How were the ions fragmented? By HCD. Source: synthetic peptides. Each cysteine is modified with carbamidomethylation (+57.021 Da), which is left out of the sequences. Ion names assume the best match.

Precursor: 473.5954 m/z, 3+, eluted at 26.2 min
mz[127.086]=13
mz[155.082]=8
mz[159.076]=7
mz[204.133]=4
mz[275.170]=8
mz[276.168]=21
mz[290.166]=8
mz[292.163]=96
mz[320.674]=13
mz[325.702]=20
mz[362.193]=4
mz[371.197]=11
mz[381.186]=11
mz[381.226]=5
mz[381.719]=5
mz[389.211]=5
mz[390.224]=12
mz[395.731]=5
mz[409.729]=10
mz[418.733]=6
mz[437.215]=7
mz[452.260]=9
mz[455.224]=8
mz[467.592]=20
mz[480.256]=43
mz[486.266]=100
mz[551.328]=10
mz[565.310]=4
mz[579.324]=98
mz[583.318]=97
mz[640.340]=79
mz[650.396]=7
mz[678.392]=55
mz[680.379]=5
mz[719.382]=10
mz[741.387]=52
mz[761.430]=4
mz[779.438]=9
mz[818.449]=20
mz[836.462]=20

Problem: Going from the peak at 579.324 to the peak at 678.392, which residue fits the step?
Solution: A gap of 99.068 fits valine (V), residue mass 99.068.

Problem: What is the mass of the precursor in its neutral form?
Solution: 1417.764 Da, which is the difference m/z − 1.00728 multiplied by 3.

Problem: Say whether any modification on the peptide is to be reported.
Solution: Nope.

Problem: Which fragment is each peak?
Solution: 486.266 y5, 579.324 b6, 583.318 y6, 292.163 y6^2+, 640.340 y7, 678.392 b7, 741.387 y8, 480.256 b5, 818.449 b9-18, 467.592 precursor-18^3+, 836.462 b9, 320.674 y7^2+, 127.086 internal GP-28, 390.224 b8^2+, 381.186 b4, 371.197 y8^2+, 409.729 b9-18^2+, 551.328 a6, 452.260 a5, 779.438 b8, 290.166 b6^2+, 275.170 y3, 155.082 internal GP, 159.076 internal TG, 650.396 a7, 437.215 internal PPNAG, 418.733 b9^2+, 389.211 y4, 362.193 y8-18^2+, 204.133 y2, 761.430 b8-18

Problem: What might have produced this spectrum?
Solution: SGVHVVVTGPPNAGK [confident]